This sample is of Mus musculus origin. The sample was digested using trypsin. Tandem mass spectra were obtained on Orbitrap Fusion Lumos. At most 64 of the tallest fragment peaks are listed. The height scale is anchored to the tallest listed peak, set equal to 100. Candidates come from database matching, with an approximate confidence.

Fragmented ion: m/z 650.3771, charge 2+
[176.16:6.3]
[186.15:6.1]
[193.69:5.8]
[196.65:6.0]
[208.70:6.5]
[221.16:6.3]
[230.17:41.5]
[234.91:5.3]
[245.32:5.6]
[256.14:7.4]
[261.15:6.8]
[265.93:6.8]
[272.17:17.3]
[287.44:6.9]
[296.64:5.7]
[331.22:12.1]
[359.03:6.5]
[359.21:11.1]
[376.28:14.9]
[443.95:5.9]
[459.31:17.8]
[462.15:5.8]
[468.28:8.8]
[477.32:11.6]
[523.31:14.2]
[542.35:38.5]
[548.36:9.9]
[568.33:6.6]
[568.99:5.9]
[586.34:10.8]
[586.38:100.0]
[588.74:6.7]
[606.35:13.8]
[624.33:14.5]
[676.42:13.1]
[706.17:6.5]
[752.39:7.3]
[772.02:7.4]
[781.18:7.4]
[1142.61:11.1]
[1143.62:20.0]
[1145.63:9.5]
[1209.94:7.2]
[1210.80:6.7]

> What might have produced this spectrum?
[TMT6plex]-EHQQATK[TMT6plex] - firm

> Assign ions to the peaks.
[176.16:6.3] unassigned
[186.15:6.1] unassigned
[193.69:5.8] unassigned
[196.65:6.0] unassigned
[208.70:6.5] unassigned
[221.16:6.3] unassigned
[230.17:41.5] cleaved tag
[234.91:5.3] unassigned
[245.32:5.6] unassigned
[256.14:7.4] unassigned
[261.15:6.8] unassigned
[265.93:6.8] unassigned
[272.17:17.3] unassigned
[287.44:6.9] unassigned
[296.64:5.7] unassigned
[331.22:12.1] a1
[359.03:6.5] unassigned
[359.21:11.1] b1
[376.28:14.9] y1
[443.95:5.9] unassigned
[459.31:17.8] y2-H2O
[462.15:5.8] unassigned
[468.28:8.8] a2
[477.32:11.6] y2
[523.31:14.2] unassigned
[542.35:38.5] unassigned
[548.36:9.9] y3
[568.33:6.6] unassigned
[568.99:5.9] unassigned
[586.34:10.8] unassigned
[586.38:100.0] unassigned
[588.74:6.7] unassigned
[606.35:13.8] unassigned
[624.33:14.5] b3
[676.42:13.1] y4
[706.17:6.5] unassigned
[752.39:7.3] b4
[772.02:7.4] unassigned
[781.18:7.4] unassigned
[1142.61:11.1] unassigned
[1143.62:20.0] unassigned
[1145.63:9.5] unassigned
[1209.94:7.2] unassigned
[1210.80:6.7] unassigned

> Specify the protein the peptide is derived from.
Ubiquitin carboxyl-terminal hydrolase 15 (Usp15, Q8R5H1), residues 814 to 820.